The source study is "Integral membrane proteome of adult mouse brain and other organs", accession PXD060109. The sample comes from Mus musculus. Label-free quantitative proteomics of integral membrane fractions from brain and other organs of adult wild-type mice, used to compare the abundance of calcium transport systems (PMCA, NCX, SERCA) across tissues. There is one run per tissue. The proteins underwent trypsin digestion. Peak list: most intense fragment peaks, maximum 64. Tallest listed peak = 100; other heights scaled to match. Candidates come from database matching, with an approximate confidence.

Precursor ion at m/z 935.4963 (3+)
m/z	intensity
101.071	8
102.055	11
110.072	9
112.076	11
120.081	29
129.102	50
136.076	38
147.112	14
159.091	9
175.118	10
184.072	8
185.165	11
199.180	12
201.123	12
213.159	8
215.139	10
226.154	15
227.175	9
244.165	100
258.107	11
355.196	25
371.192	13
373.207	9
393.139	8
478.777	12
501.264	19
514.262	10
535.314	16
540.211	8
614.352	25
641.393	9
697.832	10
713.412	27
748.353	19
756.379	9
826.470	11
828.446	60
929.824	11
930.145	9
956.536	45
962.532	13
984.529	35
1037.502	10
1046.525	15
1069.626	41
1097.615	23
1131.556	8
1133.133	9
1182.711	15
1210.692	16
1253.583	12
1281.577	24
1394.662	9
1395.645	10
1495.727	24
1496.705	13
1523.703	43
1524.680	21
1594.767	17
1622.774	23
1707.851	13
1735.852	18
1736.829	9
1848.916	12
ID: YS[Formyl]NFDILRDELEVILKDVLQEPK
Certainty: 0.50
Alternative assignments: [Formyl]-YSNFDILRDELEVILKDVLQEPK [0.35]
Source protein: Neprilysin (Mme, Q61391) | Location: 104-126 | Protein's organism: Mus musculus
Annotated peaks for the first candidate: 244.165 y2+, 828.446 y7+, 129.102 y1-H2O+, 956.536 y8+, 1523.703 b12+, 1069.626 y9+, 136.076 immonium Y, 120.081 immonium F, 713.412 y6+, 355.196 y3-H2O+, 614.352 y5+, 1281.577 b10+, 1622.774 b13+, 501.264 y4+, 1735.852 b14+, 1594.767 a13+, 535.314 y9++, 1046.525 b17++, 226.154 y2-H2O+, 1182.711 y10+, 147.112 y1+, 962.532 y16++, 371.192 internal LQE, 1707.851 a14+, 1253.583 a10+, 199.180 internal IL-CO, 1848.916 b15+, 478.777 y8++, 258.107 internal QE, 102.055 immonium E, 929.824 parent-NH3+++, 185.165 internal VI-CO, 1037.502 b8+, 697.832 b11++, 514.262 internal LRDE, 1394.662 b11+, 641.393 y11++, 227.175 internal IL, 1133.133 y19++, 373.207 y3+, 393.139 b3+, 540.211 b4+, 213.159 internal VI, 101.071 immonium Q